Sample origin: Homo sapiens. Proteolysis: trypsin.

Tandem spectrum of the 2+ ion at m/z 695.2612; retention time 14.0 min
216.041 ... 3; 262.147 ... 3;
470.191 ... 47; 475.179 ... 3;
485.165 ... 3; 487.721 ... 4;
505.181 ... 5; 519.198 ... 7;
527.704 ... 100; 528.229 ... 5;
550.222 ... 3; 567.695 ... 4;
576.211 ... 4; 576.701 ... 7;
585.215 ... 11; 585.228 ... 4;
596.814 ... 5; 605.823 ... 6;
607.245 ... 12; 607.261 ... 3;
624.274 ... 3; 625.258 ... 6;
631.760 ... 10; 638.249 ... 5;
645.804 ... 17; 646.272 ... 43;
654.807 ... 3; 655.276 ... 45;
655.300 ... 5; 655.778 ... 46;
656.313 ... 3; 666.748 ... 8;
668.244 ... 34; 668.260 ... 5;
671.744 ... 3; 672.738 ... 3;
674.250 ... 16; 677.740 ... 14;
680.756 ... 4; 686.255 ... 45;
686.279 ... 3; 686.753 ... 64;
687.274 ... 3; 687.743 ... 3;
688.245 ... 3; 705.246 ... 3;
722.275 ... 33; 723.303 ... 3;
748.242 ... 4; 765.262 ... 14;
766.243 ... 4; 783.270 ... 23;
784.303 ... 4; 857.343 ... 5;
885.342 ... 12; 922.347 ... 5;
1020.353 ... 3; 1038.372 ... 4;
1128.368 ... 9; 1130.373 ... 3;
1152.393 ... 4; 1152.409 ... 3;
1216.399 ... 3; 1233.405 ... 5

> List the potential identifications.
  GYDDRDYY[+79.9663]SR, probability 0.99

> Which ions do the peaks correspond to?
216.041 is immonium Y(ph); 470.191 is y6(2+); 505.181 is y3; 527.704 is y7(2+); 550.222 is internal-YDDR; 576.211 is y8-18(2+); 576.701 is y8-17(2+); 585.215 is y8(2+); 607.245 is b5; 646.272 is p-98(2+); 666.748 is y9(2+); 668.244 is y4; 686.255 is p-18(2+); 686.753 is p-17(2+); 705.246 is b6-17; 722.275 is b6; 765.262 is y5-18; 766.243 is y5-17; 783.270 is y5; 857.343 is a7; 885.342 is b7; 922.347 is y6-17; 1128.368 is b8; 1152.393 is y8-17

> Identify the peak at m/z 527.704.
The m/z 527.704 peak is y7(2+), meaning the last 7 residues (DRDYYSR), charge 2+.